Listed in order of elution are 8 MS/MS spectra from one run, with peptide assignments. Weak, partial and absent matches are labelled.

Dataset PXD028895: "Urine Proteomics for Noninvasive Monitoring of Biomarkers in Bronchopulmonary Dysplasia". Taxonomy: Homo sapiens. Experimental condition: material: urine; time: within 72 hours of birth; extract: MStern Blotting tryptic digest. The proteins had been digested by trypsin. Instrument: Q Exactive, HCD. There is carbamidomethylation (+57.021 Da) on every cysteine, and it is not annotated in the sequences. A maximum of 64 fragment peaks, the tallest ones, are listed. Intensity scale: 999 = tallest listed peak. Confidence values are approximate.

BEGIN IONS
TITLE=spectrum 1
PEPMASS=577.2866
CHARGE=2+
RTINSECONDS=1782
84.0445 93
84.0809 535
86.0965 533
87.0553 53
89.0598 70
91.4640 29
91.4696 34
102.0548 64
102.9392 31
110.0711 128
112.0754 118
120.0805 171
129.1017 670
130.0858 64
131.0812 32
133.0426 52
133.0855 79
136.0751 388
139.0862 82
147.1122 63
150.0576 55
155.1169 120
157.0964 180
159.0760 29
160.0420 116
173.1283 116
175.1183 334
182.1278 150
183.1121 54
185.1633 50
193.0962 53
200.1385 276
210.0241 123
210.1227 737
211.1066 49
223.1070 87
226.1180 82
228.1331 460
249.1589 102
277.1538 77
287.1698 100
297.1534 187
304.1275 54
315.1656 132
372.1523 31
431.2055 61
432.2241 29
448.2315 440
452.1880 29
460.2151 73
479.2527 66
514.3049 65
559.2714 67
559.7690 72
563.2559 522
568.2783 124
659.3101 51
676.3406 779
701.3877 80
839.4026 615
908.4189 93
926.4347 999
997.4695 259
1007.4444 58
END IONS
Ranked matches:
* (fo)-KASYLDCIR	weak
* K(fo)ASYLDCIR	very weak
The doubt is over which residue is modified.
Precursor neutral mass: 1152.559 Da
Fragment matches for the leading candidate: 926.4347 -> y(7), 676.3406 -> y(5), 210.1227 -> b(2)-H2O, 129.1017 -> a(1), 839.4026 -> y(6), 84.0809 -> imm. K-NH3, 86.0965 -> imm. L/I, 563.2559 -> y(4), 228.1331 -> b(2), 448.2315 -> y(3), 136.0751 -> imm. Y, 175.1183 -> y(1), 200.1385 -> a(2), 997.4695 -> y(8), 297.1534 -> b(3)-H2O, 157.0964 -> b(1), 315.1656 -> b(3), 568.2783 -> precursor-H2O²⁺, 249.1589 -> internal YL-CO, 287.1698 -> a(3), 908.4189 -> y(7)-H2O, 277.1538 -> internal YL, 460.2151 -> b(4)-H2O, 431.2055 -> y(3)-NH3, 133.0426 -> imm. C(cam), 659.3101 -> y(5)-NH3, 211.1066 -> b(2)-NH3, 131.0812 -> internal AS-CO, 159.0760 -> internal AS

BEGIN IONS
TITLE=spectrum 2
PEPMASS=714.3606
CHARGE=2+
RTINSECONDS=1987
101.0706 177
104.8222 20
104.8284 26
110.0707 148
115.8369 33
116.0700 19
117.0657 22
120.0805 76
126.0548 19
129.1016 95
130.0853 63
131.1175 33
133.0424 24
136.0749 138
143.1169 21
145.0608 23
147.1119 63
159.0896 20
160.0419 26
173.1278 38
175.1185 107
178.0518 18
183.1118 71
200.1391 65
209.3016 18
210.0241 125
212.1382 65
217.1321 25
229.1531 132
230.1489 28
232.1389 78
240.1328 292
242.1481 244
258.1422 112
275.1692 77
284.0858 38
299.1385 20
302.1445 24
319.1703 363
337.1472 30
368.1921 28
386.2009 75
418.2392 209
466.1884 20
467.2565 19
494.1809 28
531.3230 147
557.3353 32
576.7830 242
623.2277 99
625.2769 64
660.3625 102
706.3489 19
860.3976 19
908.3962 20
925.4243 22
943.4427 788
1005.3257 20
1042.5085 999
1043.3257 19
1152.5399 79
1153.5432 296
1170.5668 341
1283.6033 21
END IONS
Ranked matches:
* GSIQVD(-h2o)GEELVSGR	moderate
* GSIQVDGE(-h2o)ELVSGR	very weak
The doubt is over which residue is modified.
Precursor neutral mass: 1426.707 Da
Fragment matches for the leading candidate: 1042.5085 -> y(10), 943.4427 -> y(9), 319.1703 -> y(3), 1170.5668 -> y(11), 1153.5432 -> y(11)-NH3, 240.1328 -> b(3)-H2O, 242.1481 -> internal IQ, 576.7830 -> y(11)-H2O²⁺, 418.2392 -> y(4), 101.0706 -> imm. Q, 531.3230 -> y(5), 258.1422 -> b(3), 175.1185 -> y(1), 660.3625 -> y(6), 232.1389 -> y(2), 386.2009 -> b(4), 284.0858 -> internal D(-h2o)GE, 230.1489 -> a(3), 368.1921 -> b(4)-H2O, 302.1445 -> y(3)-NH3, 145.0608 -> b(2), 117.0657 -> a(2), 925.4243 -> y(9)-H2O, 467.2565 -> b(5)-H2O

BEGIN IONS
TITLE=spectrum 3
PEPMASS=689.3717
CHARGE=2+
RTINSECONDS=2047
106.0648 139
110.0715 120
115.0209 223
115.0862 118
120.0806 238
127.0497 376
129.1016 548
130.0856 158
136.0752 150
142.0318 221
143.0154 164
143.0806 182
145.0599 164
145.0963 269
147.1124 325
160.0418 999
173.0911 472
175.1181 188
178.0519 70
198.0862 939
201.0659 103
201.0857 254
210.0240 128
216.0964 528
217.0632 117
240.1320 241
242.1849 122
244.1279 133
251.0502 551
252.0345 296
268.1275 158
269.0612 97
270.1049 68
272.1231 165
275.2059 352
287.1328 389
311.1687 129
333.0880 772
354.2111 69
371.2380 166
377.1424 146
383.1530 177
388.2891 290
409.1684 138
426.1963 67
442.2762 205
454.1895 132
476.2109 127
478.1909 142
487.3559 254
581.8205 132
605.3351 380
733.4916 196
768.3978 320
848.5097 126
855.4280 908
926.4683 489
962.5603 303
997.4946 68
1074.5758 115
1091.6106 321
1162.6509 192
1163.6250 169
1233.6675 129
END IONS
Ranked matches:
* (carb)-TAAENDFVVLKK	strong
Formula: C61H100N16O20; Precursor neutral mass: 1376.729 Da; Order taken from the database: F7-V8
Fragment matches: 198.0862 -> b(2)-H2O, 129.1016 -> y(1)-H2O, 216.0964 -> b(2), 287.1328 -> b(3), 275.2059 -> y(2), 147.1124 -> y(1), 1091.6106 -> y(9), 962.5603 -> y(8), 388.2891 -> y(3), 487.3559 -> y(4), 120.0806 -> imm. F, 733.4916 -> y(6), 1162.6509 -> y(10), 272.1231 -> internal AAE, 145.0599 -> b(1), 130.0856 -> y(1)-NH3, 377.1424 -> internal NDF, 581.8205 -> y(10)²⁺, 1233.6675 -> y(11), 476.2109 -> internal NDFV, 848.5097 -> y(7), 1074.5758 -> y(9)-NH3

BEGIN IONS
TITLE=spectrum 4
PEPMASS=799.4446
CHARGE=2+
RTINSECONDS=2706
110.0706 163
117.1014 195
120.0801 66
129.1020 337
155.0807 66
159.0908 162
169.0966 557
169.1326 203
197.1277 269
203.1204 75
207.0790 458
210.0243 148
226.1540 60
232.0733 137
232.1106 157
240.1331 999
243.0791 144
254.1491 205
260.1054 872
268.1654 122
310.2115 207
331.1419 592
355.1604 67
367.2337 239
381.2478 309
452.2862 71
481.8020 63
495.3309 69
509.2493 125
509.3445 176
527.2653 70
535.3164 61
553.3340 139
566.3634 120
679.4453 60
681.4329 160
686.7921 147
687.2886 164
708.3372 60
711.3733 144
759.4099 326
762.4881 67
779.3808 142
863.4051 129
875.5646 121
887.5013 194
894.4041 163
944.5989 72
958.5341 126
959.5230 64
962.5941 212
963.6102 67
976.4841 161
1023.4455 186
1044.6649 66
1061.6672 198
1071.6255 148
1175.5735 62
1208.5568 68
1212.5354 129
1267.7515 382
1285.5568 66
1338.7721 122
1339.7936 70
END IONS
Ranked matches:
* VCAPVLAKPGVISVMG	strong
Formula: C71H124N18O19S2; Precursor neutral mass: 1596.875 Da; Order taken from the database: V1-C2, P4-V5, P9-V14, M15-G16
Fragment matches: 260.1054 -> b(2), 331.1419 -> b(3), 207.0790 -> y(2), 1267.7515 -> y(13), 759.4099 -> y(8), 381.2478 -> internal APVL, 367.2337 -> internal PGVI, 310.2115 -> internal PVL, 254.1491 -> internal PGV, 887.5013 -> y(9), 509.3445 -> internal PVLAK, 232.1106 -> a(2), 1071.6255 -> y(11), 711.3733 -> b(7), 553.3340 -> internal PGVISV, 958.5341 -> y(10), 509.2493 -> b(5)-H2O, 268.1654 -> internal APV, 1338.7721 -> y(14), 527.2653 -> b(5)

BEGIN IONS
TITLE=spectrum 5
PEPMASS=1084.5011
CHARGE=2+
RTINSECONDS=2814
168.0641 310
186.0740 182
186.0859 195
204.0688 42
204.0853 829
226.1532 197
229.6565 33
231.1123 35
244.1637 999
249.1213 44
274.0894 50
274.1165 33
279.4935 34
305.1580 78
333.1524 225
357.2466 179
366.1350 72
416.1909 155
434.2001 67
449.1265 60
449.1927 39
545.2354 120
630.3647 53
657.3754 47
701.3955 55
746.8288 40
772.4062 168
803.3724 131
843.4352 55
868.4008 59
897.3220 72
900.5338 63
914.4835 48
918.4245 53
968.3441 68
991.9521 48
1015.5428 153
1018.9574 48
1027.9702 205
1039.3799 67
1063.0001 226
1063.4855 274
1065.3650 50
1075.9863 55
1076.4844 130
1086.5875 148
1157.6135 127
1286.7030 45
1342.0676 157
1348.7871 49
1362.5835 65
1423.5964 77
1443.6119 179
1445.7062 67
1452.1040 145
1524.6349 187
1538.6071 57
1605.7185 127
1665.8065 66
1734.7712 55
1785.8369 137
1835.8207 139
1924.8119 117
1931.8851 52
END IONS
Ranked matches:
* (carb)-AAFTECCQAADKAACLLPK	strong
Formula: C90H146N26O30S3; Precursor neutral mass: 2166.988 Da; Order taken from the database: A1-A2, C7-Q8, K12-A13, C15-L16, P18-K19
Fragment matches: 244.1637 -> y(2), 333.1524 -> b(3), 226.1532 -> y(2)-H2O, 186.0859 -> b(2), 357.2466 -> y(3), 416.1909 -> b(4)-H2O, 1015.5428 -> y(9), 1086.5875 -> y(10), 1835.8207 -> y(16), 803.3724 -> y(14)²⁺, 1076.4844 -> precursor-NH3²⁺ isotope, 1605.7185 -> y(14), 1157.6135 -> y(11), 545.2354 -> b(5)-H2O, 1924.8119 -> b(17), 305.1580 -> a(3), 434.2001 -> b(4), 1445.7062 -> y(13), 900.5338 -> y(8), 449.1265 -> internal CCQ, 1538.6071 -> b(14), 701.3955 -> y(6), 1075.9863 -> precursor-NH3²⁺, 1734.7712 -> y(15), 630.3647 -> y(5), 918.4245 -> y(16)²⁺, 1065.3650 -> b(9)-NH3, 1018.9574 -> y(18)-NH3²⁺, 991.9521 -> y(17)²⁺, 249.1213 -> internal FT, 231.1123 -> internal FT-H2O

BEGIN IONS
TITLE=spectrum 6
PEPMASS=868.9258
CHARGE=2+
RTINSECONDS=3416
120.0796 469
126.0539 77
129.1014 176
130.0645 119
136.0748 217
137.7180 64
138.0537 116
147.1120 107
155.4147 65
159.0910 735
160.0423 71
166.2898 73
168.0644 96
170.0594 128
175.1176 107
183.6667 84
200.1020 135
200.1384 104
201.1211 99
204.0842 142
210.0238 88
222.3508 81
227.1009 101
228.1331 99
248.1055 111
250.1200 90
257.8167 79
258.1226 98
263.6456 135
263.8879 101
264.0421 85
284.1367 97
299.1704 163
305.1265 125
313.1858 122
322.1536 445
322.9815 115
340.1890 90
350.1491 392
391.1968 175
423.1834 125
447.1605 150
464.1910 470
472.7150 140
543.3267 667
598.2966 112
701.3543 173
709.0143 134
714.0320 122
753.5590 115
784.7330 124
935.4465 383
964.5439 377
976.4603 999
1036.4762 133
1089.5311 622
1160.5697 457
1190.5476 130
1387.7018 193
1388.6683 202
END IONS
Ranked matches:
* WYNLAIGS(fo)TCPWLK	weak
* WYNLAIGST(fo)CPWLK	weak
The doubt is over which residue is modified.
Precursor neutral mass: 1735.837 Da
Fragment matches for the leading candidate: 976.4603 -> y(8), 159.0910 -> imm. W, 543.3267 -> y(4), 1089.5311 -> y(9), 464.1910 -> b(3), 1160.5697 -> y(10), 322.1536 -> a(2), 350.1491 -> b(2), 136.0748 -> imm. Y, 1387.7018 -> y(12), 129.1014 -> y(1)-H2O, 391.1968 -> internal YNL, 299.1704 -> internal NLA, 447.1605 -> b(3)-NH3, 147.1120 -> y(1), 200.1384 -> internal NL-CO, 228.1331 -> internal NL, 284.1367 -> internal PW

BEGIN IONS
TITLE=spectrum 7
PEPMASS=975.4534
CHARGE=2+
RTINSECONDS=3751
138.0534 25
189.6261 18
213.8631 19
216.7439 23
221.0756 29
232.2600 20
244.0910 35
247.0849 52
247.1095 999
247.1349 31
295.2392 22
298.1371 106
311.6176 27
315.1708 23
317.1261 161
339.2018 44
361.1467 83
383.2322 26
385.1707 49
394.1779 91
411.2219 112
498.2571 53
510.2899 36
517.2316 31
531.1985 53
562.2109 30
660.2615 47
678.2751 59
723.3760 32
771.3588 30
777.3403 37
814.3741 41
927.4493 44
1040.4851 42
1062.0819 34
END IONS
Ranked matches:
* GVCISPEAIVTADGADFPM	strong
Formula: C84H132N20O29S2; Precursor neutral mass: 1948.892 Da; Order taken from the database: G1-C3, I4-A8, V10-D16, P18-M19
Fragment matches: 247.1095 -> y(2), 317.1261 -> b(3), 411.2219 -> internal PEAI, 298.1371 -> internal PEA, 394.1779 -> y(3), 385.1707 -> internal SPEA, 927.4493 -> b(9), 814.3741 -> b(8), 510.2899 -> internal PEAIV, 244.0910 -> internal ADG

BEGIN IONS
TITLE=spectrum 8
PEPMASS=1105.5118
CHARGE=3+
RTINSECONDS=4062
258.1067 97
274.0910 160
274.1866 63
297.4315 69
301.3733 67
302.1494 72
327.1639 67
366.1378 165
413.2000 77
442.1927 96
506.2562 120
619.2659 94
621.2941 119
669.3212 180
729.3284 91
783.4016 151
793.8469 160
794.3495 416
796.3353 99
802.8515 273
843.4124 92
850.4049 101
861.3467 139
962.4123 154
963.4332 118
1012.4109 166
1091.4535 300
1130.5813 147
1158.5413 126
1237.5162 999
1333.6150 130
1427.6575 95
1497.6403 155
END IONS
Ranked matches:
* FTAFCKAQGFTEDTIVFLPQTDKCMTEQ via the M+1 peak	weak
Precursor neutral mass: 3313.514 Da (M+1 peak)
Fragment matches: 1237.5162 -> y(10), 794.3495 -> b(14)-NH3²⁺, 802.8515 -> b(14)²⁺, 1012.4109 -> y(8), 793.8469 -> b(14)-H2O²⁺, 1158.5413 -> b(10), 621.2941 -> b(11)-H2O²⁺, 850.4049 -> b(15)-H2O²⁺, 796.3353 -> y(6), 258.1067 -> y(2)-H2O, 442.1927 -> internal PQTD, 619.2659 -> y(10)²⁺, 302.1494 -> b(3)-H2O